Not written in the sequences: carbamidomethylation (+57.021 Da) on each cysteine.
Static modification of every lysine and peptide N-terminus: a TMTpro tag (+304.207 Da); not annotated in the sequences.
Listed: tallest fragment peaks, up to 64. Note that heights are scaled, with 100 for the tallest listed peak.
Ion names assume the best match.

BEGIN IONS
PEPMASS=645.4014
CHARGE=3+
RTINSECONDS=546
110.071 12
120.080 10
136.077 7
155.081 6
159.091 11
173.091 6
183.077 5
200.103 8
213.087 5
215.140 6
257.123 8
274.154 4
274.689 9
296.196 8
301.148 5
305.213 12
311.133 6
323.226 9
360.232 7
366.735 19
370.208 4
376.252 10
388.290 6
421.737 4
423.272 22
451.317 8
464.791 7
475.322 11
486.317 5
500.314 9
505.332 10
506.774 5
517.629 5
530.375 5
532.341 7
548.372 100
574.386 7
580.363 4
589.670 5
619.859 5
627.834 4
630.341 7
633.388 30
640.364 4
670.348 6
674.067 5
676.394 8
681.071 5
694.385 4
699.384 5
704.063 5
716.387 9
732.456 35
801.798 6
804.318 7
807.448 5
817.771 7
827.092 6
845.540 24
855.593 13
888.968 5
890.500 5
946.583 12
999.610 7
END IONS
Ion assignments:
274.689  y2++
301.148  int. TAQ
305.213  cleaved tag
370.208  int. QQL
451.317  y1
505.332  b2
548.372  y2
633.388  b3
732.456  b4
845.540  b5
946.583  b6
999.610  b7-H2O
Likeliest peptide: SIQVLTAQQLPK (confidence 99%)
Mods: only the fixed ones
Formula: C75[13C]14H154N18[15N]4O24
Share of listed intensity explained: 41%
Bond coverage: 7 of 11
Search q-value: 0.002
Source protein: 1-phosphatidylinositol 4,5-bisphosphate phosphodiesterase delta-3 (PLCD3, Q8N3E9)
Position in protein: 663-674
Protein's organism: Homo sapiens
Observed mass: 1933.182 Da
Specificity: one end was not made by the enzyme
Stretches of unproven order: S1-I2, A7-L10

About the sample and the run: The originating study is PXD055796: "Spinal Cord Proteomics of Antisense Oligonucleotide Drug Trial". The sample was obtained from Homo sapiens. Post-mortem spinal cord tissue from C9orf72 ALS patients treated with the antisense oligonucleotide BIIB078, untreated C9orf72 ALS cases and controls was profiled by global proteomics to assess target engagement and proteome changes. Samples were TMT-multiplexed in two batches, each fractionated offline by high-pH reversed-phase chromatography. Sample conditions: run type: fraction series; material: spinal cord tissue; extract: high-pH reversed-phase peptide fraction; fraction: 24. Protease: trypsin. MS2 spectra: HCD, acquired on Orbitrap Astral.